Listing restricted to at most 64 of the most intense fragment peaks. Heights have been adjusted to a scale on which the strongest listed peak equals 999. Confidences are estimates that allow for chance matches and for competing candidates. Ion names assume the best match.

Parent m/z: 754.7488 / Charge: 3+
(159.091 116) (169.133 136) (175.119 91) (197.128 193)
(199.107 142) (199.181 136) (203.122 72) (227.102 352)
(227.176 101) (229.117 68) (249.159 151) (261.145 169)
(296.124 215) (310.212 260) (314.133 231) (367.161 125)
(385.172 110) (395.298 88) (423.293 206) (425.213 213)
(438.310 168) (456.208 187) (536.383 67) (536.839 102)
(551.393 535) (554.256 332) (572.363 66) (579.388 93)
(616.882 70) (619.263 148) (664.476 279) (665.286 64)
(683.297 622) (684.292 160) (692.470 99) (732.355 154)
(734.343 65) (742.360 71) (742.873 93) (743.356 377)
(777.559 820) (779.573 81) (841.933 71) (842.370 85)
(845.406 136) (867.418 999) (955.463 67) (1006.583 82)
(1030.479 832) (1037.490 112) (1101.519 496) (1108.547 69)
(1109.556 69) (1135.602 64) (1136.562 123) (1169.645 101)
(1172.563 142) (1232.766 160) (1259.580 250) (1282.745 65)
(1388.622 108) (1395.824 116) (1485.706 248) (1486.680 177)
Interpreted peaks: 169.13 (b3-H2O²⁺) | 175.12 (y1) | 197.13 (internal-PV) | 199.11 (internal-PE-CO) | 199.18 (a2) | 227.10 (internal-PE) | 227.18 (b2) | 296.12 (internal-PES-H2O) | 310.21 (internal-PVL) | 314.13 (internal-PES) | 385.17 (internal-PESA) | 423.29 (internal-PVLI) | 425.21 (y3) | 438.31 (internal-IKPV) | 456.21 (internal-PESAA) | 536.84 (b10-H2O²⁺) | 551.39 (b5) | 554.26 (y4) | 572.36 (b11-H2O²⁺) | 616.88 (b12²⁺) | 664.48 (b6) | 665.29 (y5-H2O) | 683.30 (y5) | 734.34 (y13-H2O²⁺) | 743.36 (y13²⁺) | 777.56 (b7) | 867.42 (y7) | 1030.48 (y8) | 1101.52 (y9) | 1172.56 (y10) | 1232.77 (b12) | 1259.58 (y11) | 1388.62 (y12) | 1395.82 (b13) | 1485.71 (y13)
Sequences that fit:
1. IIKPVLIPESAAYIAEEYSR, 0.99
Modifications: none
Chemical formula: C105H168N24O31
Theoretical neutral mass: 2261.2307 Da
Bonds covered: 14 of 19
Precursor neutral mass: 2261.225 Da
Stretches of unproven order: K3-V5, I14-A15, Y18-S19

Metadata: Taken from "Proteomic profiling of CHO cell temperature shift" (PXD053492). Sample organism: Cricetulus griseus. Sample conditions: strain: CHO-K1 (monoclonal antibody producing); material: cells; medium: SFM-II; treatment: 37 °C (no shift). Enzyme: trypsin. Instrument: Orbitrap Eclipse; fragmentation: HCD.